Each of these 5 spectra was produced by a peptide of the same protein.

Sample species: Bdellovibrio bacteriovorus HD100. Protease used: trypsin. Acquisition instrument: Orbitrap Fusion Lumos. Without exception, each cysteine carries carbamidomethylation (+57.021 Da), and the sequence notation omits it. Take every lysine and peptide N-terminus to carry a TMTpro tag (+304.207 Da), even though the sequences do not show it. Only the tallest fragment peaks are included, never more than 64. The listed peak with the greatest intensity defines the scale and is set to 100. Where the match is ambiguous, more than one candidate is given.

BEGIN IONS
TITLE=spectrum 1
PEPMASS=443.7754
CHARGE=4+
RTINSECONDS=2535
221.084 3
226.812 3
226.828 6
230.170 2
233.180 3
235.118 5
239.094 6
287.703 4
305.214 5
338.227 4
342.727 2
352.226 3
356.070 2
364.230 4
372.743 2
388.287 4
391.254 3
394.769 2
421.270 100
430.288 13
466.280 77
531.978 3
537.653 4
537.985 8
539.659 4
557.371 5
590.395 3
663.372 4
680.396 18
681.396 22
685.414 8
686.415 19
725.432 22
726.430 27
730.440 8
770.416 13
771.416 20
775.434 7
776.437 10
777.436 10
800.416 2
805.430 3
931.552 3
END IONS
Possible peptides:
  LRELDPHKR (probable)
Assigned peaks: internal PH at 235.118; b2²⁺ at 287.703; tag ion at 305.214; b3²⁺ at 352.226; y3-NH3²⁺ at 364.230; y3²⁺ at 372.743; y4²⁺ at 421.270; b5²⁺ at 466.280; b2-NH3 at 557.371; y2-NH3 at 590.395; b3-NH3 at 686.415; b5 at 931.552

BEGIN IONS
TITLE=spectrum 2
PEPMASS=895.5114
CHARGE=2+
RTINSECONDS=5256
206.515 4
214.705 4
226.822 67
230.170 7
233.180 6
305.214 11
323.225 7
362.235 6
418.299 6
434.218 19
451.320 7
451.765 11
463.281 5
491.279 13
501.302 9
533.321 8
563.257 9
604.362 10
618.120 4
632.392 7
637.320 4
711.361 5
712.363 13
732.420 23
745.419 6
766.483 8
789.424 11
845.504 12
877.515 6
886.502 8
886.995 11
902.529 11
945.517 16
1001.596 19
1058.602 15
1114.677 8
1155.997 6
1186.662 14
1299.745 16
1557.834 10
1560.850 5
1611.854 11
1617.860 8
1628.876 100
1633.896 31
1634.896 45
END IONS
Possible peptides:
  GELQLGVLIEQMR (confident)
Assigned peaks: tag ion at 305.214; b1 at 362.235; y3 at 434.218; a2 at 463.281; b2 at 491.279; y4 at 563.257; b3 at 604.362; b4 at 732.420; y6 at 789.424; b5 at 845.504; precursor-H2O²⁺ at 886.502; precursor-NH3²⁺ at 886.995; b6 at 902.529; y8 at 945.517; b7 at 1001.596; y9 at 1058.602; b8 at 1114.677; y10 at 1186.662; y11 at 1299.745

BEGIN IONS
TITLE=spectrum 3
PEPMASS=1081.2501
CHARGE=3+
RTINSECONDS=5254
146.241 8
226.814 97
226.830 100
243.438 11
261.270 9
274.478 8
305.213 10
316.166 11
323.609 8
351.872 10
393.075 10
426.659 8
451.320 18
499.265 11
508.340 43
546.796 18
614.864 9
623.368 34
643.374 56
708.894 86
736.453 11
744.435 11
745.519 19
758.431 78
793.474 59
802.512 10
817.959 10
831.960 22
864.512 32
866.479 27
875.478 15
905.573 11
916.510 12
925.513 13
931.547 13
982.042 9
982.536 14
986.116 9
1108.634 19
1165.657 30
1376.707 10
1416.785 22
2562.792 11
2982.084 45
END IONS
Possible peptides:
  IRVEEPTVGMVFSVNNGPFAGLDGK (confident)
Assigned peaks: tag ion at 305.213; internal PFA at 316.166; y1 at 451.320; y2 at 508.340; b8²⁺ at 614.864; y3 at 623.368; b9²⁺ at 643.374; b10²⁺ at 708.894; y4 at 736.453; b11²⁺ at 758.431; y5 at 793.474; b4 at 802.512; b12²⁺ at 831.960; y6 at 864.512; b13-H2O²⁺ at 866.479; b13²⁺ at 875.478; b14-NH3²⁺ at 916.510; b5 at 931.547; b15²⁺ at 982.042; b15²⁺ 13C at 982.536; y8 at 1108.634; y9 at 1165.657; y11-NH3 at 1376.707; b10 at 1416.785

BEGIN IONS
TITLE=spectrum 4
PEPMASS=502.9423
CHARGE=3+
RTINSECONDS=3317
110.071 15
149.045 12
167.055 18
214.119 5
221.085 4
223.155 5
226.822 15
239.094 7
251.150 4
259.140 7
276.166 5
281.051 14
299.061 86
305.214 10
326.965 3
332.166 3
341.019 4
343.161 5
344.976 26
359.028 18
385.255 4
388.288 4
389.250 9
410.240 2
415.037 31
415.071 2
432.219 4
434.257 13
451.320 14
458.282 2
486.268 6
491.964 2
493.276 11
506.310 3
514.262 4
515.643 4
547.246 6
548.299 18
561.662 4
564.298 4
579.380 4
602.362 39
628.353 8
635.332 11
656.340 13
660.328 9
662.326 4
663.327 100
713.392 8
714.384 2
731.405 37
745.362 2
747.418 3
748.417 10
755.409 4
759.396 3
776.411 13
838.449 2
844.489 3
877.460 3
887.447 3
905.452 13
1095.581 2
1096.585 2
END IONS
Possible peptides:
  ENDLEVNITR (confident)
Assigned peaks: internal VN at 214.119; y2-NH3 at 259.140; y2 at 276.166; tag ion at 305.214; internal NDL at 343.161; y3 at 389.250; b1 at 434.257; y4-NH3 at 486.268; b2 at 548.299; y5 at 602.362; a3 at 635.332; b3 at 663.327; y6-H2O at 713.392; y6-NH3 at 714.384; y6 at 731.405; a4 at 748.417; b4 at 776.411; y7 at 844.489; a5 at 877.460; b5-H2O at 887.447; b5 at 905.452

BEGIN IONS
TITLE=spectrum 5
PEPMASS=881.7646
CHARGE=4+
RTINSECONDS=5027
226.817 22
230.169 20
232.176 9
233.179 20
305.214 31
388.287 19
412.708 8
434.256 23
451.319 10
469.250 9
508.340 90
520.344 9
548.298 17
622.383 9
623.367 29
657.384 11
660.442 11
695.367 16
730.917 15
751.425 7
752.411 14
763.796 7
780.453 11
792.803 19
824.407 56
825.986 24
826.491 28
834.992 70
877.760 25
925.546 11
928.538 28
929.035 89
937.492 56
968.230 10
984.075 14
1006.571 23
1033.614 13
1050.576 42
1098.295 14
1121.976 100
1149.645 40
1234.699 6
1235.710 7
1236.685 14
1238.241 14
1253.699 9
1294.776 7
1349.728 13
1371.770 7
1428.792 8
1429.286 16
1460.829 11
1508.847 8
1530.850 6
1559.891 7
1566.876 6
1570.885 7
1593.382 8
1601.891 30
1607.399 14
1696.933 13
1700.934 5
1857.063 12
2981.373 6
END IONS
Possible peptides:
  ENFELLVSKPTVVFKEENGK (confident)
Assigned peaks: tag ion at 305.214; b1 at 434.256; y1 at 451.319; y2 at 508.340; internal SK at 520.344; b2 at 548.298; y3 at 622.383; b3 at 695.367; y4 at 751.425; b4 at 824.407; b9-H2O²⁺ at 825.986; b9-H2O²⁺ 13C at 826.491; b9²⁺ at 834.992; y11²⁺ at 928.538; b5 at 937.492; b17³⁺ at 968.230; b6 at 1050.576; b7 at 1149.645; b8 at 1236.685; b18²⁺ at 1508.847

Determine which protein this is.
Large ribosomal subunit assembly factor BipA (typA, Q6MRF0).

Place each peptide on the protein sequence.
IRVEEPTVGMVFSVNNGPFAGLDGK (302-326), GELQLGVLIEQMR (364-376), ENFELLVSKPTVVFKEENGK (378-397), ENDLEVNITR (531-540), LRELDPHKR (590-598).

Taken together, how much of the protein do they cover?
77 of 604 residues (13%).